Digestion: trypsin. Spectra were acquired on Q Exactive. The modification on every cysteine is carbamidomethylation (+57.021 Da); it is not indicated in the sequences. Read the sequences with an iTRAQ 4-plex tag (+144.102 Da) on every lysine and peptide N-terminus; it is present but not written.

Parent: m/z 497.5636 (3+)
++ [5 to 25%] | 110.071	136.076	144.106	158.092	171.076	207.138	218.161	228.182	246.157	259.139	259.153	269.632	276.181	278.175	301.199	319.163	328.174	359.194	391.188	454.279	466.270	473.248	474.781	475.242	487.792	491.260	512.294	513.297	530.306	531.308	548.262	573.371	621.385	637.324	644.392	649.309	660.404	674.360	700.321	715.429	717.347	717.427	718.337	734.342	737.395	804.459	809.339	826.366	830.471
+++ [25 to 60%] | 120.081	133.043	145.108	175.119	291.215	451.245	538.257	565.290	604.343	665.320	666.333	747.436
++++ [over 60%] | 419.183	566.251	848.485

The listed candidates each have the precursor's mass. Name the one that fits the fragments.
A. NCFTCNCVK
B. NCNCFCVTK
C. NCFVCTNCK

The answer is C.

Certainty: 0.99
Labelled peaks: imm. F 120.08; imm. C(cam) 133.04; cleaved tag 145.11; b1 259.15; y1 291.22; a2 391.19; b2 419.18; y2 451.25; a3 538.26; y3-NH3 548.26; y3 565.29; b3 566.25; a4 637.32; y4-NH3 649.31; b4 665.32; y4 666.33; y5-NH3 809.34; y5 826.37